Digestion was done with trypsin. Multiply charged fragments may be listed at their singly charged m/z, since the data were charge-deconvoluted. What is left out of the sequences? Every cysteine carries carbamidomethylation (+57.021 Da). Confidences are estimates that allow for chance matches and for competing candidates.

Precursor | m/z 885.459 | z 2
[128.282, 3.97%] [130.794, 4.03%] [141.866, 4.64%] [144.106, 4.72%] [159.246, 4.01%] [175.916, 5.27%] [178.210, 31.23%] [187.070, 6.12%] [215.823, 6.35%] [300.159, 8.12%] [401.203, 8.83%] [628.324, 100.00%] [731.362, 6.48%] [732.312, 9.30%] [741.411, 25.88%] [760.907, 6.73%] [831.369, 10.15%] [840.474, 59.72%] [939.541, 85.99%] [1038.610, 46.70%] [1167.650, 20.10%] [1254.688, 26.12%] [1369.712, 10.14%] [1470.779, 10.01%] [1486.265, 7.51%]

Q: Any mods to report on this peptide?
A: No, there is none to report.

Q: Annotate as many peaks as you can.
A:
628.324 → y_6
741.411 → y_7 +I
840.474 → y_8 +V
939.541 → y_9 +V
1038.610 → y_10 +V
1167.650 → y_11 +E
1254.688 → y_12 +S
1369.712 → y_13 +D
1470.779 → y_14 +T
187.070 → b_2 +DA
300.159 → b_3 +L
401.203 → b_4 +T
732.312 → b_7 +DSE
831.369 → b_8 +V

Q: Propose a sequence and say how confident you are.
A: DALTDSEVVVIPAGMPR
Chance of being right: 99%

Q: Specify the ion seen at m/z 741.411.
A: For m/z 741.411, the assignment is y_7: the last 7 residues (IPAGMPR), charge 1+.

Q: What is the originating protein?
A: Malate dehydrogenase (LOC113495992, A0A7E5VRR1, Trichoplusia ni), residues 93 to 109.

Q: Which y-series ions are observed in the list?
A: y6, y7, y8, y9, y10, y11, y12, y13 and y14.

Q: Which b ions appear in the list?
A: b2, b3, b4, b7 and b8.